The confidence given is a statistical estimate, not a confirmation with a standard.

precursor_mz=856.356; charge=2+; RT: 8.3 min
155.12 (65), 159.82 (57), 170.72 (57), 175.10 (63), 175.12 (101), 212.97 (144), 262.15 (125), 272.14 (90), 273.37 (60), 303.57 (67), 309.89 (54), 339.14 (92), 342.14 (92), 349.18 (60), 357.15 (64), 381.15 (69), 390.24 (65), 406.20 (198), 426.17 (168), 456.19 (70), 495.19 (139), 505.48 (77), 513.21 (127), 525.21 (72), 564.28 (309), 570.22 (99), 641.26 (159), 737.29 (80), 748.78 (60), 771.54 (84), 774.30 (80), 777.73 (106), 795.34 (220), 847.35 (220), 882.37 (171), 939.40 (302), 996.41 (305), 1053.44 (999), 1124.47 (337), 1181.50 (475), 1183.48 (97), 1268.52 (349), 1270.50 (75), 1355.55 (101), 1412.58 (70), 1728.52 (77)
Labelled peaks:
y1 +R: 175.12
y2 +S: 262.15
y3 +S: 349.18
y4 +G: 406.20
y6 +GT: 564.28
y8 +GC[+71.0371]: 795.34
y9 +S: 882.37
y10 +G: 939.40
y11 +G: 996.41
y12 +G: 1053.44
y13 +A: 1124.47
y14 +G: 1181.50
y15 +S: 1268.52
y16 +S: 1355.55
y17 +G: 1412.58
b6: 357.15
b6-H2O: 339.14
b7-H2O: 426.17
b8-H2O: 513.21
b9-H2O: 570.22
b10-H2O: 641.26
prec-H2O++: 847.35
What it could be:
  AGGGGGSSGAGGGSGC[+71.0371]GTGSSR (confidence 99%)
Formula: C61H102N26O30S; Monoisotopic mass: 1710.6976 Da; Share of listed intensity explained: 73%; Cleavages seen: 15 of 21; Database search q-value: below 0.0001; Neutral mass: 1710.697 Da

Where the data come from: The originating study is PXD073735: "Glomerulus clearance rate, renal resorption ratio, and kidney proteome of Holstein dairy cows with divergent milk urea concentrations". Species sampled: Bos taurus. Sample details: strain: German Holstein; material: kidney cortex and medulla; medium: total mixed ration, 15% crude protein. Protein cleavage by trypsin. These spectra were measured on Q Exactive HF.